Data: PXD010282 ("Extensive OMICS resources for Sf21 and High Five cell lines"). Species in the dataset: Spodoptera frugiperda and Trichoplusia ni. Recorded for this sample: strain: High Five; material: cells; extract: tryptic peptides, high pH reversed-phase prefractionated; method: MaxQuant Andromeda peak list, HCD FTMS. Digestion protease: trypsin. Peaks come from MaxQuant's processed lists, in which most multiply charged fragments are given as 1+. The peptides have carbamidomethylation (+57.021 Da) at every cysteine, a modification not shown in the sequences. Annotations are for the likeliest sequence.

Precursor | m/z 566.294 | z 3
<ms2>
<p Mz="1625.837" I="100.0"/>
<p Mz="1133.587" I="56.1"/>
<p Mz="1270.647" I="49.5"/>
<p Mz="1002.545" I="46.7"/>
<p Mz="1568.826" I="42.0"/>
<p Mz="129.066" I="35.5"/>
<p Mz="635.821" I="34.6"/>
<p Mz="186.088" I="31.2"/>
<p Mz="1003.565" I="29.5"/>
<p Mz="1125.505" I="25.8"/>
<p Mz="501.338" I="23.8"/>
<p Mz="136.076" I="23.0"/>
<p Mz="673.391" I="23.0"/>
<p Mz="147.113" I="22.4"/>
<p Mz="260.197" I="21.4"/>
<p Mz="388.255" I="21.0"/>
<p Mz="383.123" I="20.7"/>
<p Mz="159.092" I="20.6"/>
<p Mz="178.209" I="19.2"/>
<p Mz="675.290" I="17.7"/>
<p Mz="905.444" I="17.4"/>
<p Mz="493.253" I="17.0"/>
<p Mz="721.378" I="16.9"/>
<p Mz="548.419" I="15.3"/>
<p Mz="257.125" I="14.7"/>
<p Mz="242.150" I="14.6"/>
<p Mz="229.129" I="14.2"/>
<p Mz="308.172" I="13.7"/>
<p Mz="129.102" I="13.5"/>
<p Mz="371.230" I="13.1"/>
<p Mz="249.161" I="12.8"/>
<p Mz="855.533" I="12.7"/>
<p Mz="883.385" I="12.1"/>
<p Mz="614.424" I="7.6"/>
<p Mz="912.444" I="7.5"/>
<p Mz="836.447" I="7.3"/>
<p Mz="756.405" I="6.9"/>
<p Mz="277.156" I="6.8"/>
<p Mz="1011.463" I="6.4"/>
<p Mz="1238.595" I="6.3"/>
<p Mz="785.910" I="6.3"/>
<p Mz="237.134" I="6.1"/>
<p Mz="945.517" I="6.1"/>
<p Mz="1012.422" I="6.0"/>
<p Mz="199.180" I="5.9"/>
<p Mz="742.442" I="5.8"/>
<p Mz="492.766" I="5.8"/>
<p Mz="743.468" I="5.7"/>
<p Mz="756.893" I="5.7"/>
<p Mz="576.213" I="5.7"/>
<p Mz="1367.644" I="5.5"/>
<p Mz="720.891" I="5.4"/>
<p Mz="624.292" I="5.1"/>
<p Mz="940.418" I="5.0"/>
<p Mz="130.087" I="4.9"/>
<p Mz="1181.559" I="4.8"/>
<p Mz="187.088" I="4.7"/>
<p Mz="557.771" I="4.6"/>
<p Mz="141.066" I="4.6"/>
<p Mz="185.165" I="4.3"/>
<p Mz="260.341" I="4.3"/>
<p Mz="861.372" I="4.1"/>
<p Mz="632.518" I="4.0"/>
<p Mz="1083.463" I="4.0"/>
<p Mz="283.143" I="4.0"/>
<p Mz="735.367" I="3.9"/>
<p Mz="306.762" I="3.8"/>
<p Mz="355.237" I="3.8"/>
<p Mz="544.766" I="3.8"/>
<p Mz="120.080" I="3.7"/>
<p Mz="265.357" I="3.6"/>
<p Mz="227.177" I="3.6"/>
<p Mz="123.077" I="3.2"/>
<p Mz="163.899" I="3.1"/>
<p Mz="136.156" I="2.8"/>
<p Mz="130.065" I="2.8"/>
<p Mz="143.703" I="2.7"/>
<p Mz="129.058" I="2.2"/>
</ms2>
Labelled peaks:
- 147.113: y1
- 260.197: y2
- 388.255: y3
- 501.338: y4
- 614.424: y5
- 743.468: y6
- 945.517: y8
- 1002.545: y9
- 1133.587: y10
- 1270.647: y11
- 635.821: y11(2+)
- 720.891: y13(2+)
- 756.405: y14(2+)
- 1568.826: y15
- 1625.837: y16
- 129.066: b2
- 186.088: b3
- 257.125: b4
- 1083.463: b12
- 129.102: y1-H2O
- 130.087: y1-NH3
- 371.230: y3-NH3
- 492.766: y9-H2O(2+)
- 229.129: a4
- 199.180: internal LI-CO
- 227.177: internal LI
- 237.134: internal VH
- 242.150: internal IQ
- 308.172: internal AVH
- 355.237: internal LIQ
First choice: AGGAAVHMGSDELIQLK (confidence 0.99)
Mods: none | Elemental formula: C72H121N21O24S | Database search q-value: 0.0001 | Precursor neutral mass: 1695.860 Da | Residues the ladder does not order: A5-V6, S10-D11